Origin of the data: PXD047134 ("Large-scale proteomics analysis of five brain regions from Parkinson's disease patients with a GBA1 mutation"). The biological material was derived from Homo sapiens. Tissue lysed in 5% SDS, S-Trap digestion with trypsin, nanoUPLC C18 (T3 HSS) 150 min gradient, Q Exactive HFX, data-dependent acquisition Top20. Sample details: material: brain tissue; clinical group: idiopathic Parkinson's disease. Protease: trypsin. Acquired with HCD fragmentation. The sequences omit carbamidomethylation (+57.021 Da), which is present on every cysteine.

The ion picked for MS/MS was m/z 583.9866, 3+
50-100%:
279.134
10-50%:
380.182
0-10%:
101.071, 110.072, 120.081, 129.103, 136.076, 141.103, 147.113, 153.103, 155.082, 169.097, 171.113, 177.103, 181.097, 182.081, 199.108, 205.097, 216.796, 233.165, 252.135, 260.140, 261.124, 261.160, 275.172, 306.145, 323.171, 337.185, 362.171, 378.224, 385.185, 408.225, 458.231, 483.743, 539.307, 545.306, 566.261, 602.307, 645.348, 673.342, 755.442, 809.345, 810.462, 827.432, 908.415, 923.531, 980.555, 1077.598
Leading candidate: GHAPPAAAPGPAPLSSPVR
Estimated probability: 0.90
Molecular formula: C78H124N24O22 | Calculated mass: 1748.9322 Da | Error: +3.3 ppm | Intensity explained: 13% | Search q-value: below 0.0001 | Measured neutral mass: 1748.938 Da | Stretches of unproven order: G1-A7, P11-A12, P13-L14, S15-R19
Peak labels: 110.072 = imm(H), 378.224 = y7(2+), 539.307 = y11(2+), 545.306 = y5, 602.307 = b7, 645.348 = a8, 673.342 = b8, 755.442 = y7, 923.531 = y9, 980.555 = y10, 1077.598 = y11